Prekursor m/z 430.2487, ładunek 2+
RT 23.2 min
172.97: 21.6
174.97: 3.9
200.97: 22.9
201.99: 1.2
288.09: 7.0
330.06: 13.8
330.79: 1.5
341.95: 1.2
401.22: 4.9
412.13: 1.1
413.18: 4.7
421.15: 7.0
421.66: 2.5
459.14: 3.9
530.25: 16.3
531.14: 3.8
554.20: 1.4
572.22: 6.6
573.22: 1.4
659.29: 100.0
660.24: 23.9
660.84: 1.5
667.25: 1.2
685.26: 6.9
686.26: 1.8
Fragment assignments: 174.97 (y1); 288.09 (y2); 659.29 (y5); 330.06 (y5^2+); 200.97 (b2); 572.22 (b5); 685.26 (b6); 554.20 (b5-H2O); 667.25 (b6-H2O); 172.97 (a2); 421.15 (precursor-H2O^2+); 573.22 (b5 isotope); 660.24 (y5 isotope); 686.26 (b6 isotope)
Call: ISLEELR
Assignment confidence: 60%
Measured neutral mass: 858.483 Da

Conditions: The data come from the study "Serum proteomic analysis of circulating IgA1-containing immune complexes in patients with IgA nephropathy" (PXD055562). In terms of species, the sample is from Homo sapiens. Sample details: material: blood serum; extract: monomeric IgA1 fraction. For digestion, trypsin was used. Run on LTQ Orbitrap Velos. Fragment masses are of low resolution, good to about 0.5 m/z.